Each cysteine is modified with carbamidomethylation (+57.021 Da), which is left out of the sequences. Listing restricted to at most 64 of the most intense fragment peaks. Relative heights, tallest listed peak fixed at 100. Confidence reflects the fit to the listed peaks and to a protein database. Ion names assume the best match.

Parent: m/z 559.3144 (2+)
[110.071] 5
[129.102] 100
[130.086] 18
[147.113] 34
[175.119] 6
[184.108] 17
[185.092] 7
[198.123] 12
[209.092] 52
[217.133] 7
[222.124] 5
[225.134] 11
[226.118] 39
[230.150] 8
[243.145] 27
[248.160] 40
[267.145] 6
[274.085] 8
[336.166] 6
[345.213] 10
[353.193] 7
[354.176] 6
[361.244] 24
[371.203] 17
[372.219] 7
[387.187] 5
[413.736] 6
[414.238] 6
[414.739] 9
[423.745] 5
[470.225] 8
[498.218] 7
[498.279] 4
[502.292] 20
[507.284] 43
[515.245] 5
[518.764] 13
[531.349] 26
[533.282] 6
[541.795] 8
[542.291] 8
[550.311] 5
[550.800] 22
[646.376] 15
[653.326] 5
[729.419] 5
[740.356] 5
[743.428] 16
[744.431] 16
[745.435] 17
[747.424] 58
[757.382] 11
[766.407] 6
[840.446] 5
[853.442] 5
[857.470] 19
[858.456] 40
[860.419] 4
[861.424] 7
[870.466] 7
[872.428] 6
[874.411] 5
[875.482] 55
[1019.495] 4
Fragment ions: 129.102: y1-H2O+; 130.086: y1-NH3+; 147.113: y1+; 225.134: b2-H2O+; 226.118: b2-NH3+; 230.150: y2-H2O+; 243.145: b2+; 248.160: y2+; 353.193: b3-H2O+; 354.176: b3-NH3+; 361.244: y3+; 371.203: b3+; 387.187: int. TDGI; 502.292: y9++; 531.349: y5+; 550.311: precursor-H2O++; 550.800: precursor-NH3++; 646.376: y6+; 729.419: y7-H2O+; 740.356: b7-NH3+; 747.424: y7+; 757.382: b7+; 853.442: b8-NH3+; 857.470: y8-H2O+; 858.456: y8-NH3+; 870.466: b8+; 875.482: y8+
First choice: NKQTDGILTK (secure)
Elemental formula: C47H84N14O17 | Bonds covered: 8 of 9 | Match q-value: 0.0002 | Source protein: Phosphatidylinositol-3,5-bisphosphate 3-phosphatase MTMR6 (MTMR6, Q9Y217) | Residues: 542-551

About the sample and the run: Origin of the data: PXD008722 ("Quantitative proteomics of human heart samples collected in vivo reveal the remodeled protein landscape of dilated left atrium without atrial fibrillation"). Organism(s): Homo sapiens. The digesting enzyme was trypsin. MS instrument: Q Exactive | fragmentation: HCD.